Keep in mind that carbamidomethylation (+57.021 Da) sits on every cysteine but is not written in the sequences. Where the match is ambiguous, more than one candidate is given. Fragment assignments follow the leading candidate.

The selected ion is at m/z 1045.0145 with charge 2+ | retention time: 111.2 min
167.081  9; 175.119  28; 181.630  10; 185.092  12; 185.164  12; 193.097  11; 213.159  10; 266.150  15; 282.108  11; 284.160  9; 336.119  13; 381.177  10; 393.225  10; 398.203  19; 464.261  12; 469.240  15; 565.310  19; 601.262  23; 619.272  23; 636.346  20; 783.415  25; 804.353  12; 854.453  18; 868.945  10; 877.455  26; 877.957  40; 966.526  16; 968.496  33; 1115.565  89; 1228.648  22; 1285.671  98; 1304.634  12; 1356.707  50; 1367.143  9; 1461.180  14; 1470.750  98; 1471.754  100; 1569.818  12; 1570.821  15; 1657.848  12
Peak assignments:
y1: 175.119
y3: 393.225
y4: 464.261
y5: 565.310
y6: 636.346
y7: 783.415
y8: 854.453
y9: 968.496
y10: 1115.565
y11: 1228.648
y12: 1285.671
y13: 1356.707
y14: 1470.750
y15: 1569.818
y17^2: 877.455
b3: 336.119
b6: 619.272
b8: 804.353
y17-NH3^2: 868.945
b6-H2O: 601.262
a2: 193.097
internal PS-H2O: 167.081
internal PS: 185.092
internal PSV-H2O: 266.150
internal PSV: 284.160
internal PSVN: 398.203
internal PSVNA: 469.240
y17^2 13C: 877.957
y14 13C: 1471.754
y15 13C: 1570.821
Likeliest peptide: GYDPSVNAGIFNAFATAAFR
Confidence: 0.99
Molecular formula: C96H137N25O28; Calculated monoisotopic mass: 2088.0065 Da; Mass error: +3.8 ppm; Backbone bonds with an ion: 15 of 19; Source protein: Peroxidasin (Pxdn, G3HBI1); Position in protein: 1049-1068

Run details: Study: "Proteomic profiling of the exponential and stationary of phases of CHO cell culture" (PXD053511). Organism(s): Cricetulus griseus. Sample conditions: strain: CHO-K1GS (non-antibody producing); material: cell pellet; medium: CD FortiCHO with 4 mM L-glutamine; treatment: cycloheximide before harvest; dose: 100 µg/ml for 5 min; time: 96 h (exponential phase). The peptides result from digestion with trypsin. The measurements used Orbitrap Eclipse as the mass spectrometer and HCD for fragmentation.